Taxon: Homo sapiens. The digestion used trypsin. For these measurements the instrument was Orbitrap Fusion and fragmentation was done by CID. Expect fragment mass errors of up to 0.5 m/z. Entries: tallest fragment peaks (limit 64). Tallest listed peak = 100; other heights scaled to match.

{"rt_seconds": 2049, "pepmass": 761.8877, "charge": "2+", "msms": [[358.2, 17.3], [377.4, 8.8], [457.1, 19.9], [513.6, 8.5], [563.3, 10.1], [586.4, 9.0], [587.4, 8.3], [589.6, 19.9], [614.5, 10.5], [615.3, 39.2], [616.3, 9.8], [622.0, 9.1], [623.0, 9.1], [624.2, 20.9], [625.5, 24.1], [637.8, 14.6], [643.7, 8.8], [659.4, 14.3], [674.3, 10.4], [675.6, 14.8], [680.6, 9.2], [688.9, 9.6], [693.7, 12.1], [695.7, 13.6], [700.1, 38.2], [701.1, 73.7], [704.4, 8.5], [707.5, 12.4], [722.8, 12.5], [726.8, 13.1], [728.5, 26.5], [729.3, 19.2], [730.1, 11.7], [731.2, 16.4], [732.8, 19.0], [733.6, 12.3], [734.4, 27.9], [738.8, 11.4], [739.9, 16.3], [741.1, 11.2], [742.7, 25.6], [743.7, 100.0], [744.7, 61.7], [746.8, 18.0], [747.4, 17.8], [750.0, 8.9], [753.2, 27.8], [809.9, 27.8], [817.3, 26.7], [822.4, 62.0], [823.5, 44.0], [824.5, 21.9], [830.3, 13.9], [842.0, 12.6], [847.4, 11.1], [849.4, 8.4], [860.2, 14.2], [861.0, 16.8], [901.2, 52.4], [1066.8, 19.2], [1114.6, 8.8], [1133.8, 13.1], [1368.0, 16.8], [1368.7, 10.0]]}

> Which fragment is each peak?
701.1: b4, 822.4: y6, 753.2: prec-H2O 2+, 358.2: b1, 830.3: b5, 586.4: b3, 1114.6: b7

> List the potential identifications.
[TMT6plex]-QVEDEK[Acetyl]NSFR
Posterior probability: 0.98